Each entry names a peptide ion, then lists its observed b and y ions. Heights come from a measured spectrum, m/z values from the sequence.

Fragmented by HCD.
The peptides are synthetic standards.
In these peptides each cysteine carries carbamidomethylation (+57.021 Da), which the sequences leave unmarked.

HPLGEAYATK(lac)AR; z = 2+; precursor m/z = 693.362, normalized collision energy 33
(1248.6583; 41) [y11]
(1211.6055; 2) [b11]
(1151.6055; 71) [y10]
(1038.5215; 100) [y9]
(981.5000; 8) [y8]
(852.4574; 18) [y7]
(781.4203; 16) [y6]
(624.8328; 15) [y11++]
(618.3569; 9) [y5]
(547.3198; 6) [y4]
(446.2722; 2) [y3]
(405.2245; 2) [b4]
(348.2030; 2) [b3]
(246.1561; 2) [y2]
(235.1190; 71) [b2]
(175.1190; 16) [y1]

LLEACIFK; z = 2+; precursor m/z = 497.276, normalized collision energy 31
(880.4597; 30) [y7]
(767.3756; 100) [y6]
(700.3698; 1) [b6]
(638.3331; 32) [y5]
(587.2858; 3) [b5]
(567.2960; 5) [y4]
(440.7335; 4) [y7++]
(427.2551; 1) [b4]
(407.2653; 11) [y3]
(356.2180; 4) [b3]
(294.1812; 28) [y2]
(227.1754; 38) [b2]
(147.1128; 23) [y1]

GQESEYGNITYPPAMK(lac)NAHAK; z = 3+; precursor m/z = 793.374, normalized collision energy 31
(1400.6991; 11) [y12]
(1299.6514; 12) [y11]
(1242.5273; 3) [b11]
(1136.5881; 100) [y10]
(1079.4640; 1) [b10]
(1039.5353; 45) [y9]
(1032.4963; 2) [y18++]
(978.4163; 3) [b9]
(871.4454; 1) [y7]
(757.3952; 6) [y13++]
(694.2679; 5) [b6]
(650.3293; 2) [y11++]
(568.7977; 74) [y10++]
(540.2889; 6) [y5]
(520.2713; 14) [y9++]
(436.2263; 4) [y7++]
(402.1619; 5) [b4]
(355.2088; 10) [y3]
(315.1299; 21) [b3]
(218.1499; 10) [y2]
(186.0873; 71) [b2]
(147.1128; 24) [y1]

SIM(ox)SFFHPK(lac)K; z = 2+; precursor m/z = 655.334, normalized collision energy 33
(1109.5448; 30) [y8]
(962.5094; 48) [y7]
(875.4774; 18) [y6]
(866.3865; 5) [b7]
(728.4090; 19) [y5]
(581.3406; 16) [y4]
(555.2761; 24) [y8++]
(444.2816; 100) [y3]
(438.2423; 3) [y6++]
(348.1588; 13) [b3]
(347.2289; 16) [y2]
(201.1234; 33) [b2]
(147.1128; 16) [y1]

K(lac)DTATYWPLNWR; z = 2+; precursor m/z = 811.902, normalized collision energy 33
(1448.6844; 2) [b11]
(1422.6801; 11) [y11]
(1307.6531; 22) [y10]
(1206.6055; 19) [y9]
(1135.5684; 41) [y8]
(1034.5206; 38) [y7]
(938.4254; 2) [b7]
(871.4573; 58) [y6]
(752.3461; 2) [b6]
(685.3780; 100) [y5]
(589.2828; 2) [b5]
(588.3253; 4) [y4]
(488.2351; 3) [b4]
(475.2412; 5) [y3]
(417.1980; 34) [b3]
(361.1983; 9) [y2]
(316.1503; 30) [b2]
(175.1190; 20) [y1]

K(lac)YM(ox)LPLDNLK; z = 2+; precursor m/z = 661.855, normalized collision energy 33
(1122.5863; 25) [y9]
(959.5230; 21) [y8]
(949.4699; 6) [b7]
(812.4876; 29) [y7]
(699.4036; 100) [y6]
(511.2221; 36) [b3]
(489.2667; 14) [y4]
(374.2398; 16) [y3]
(364.1867; 38) [b2]
(260.1969; 20) [y2]
(147.1128; 45) [y1]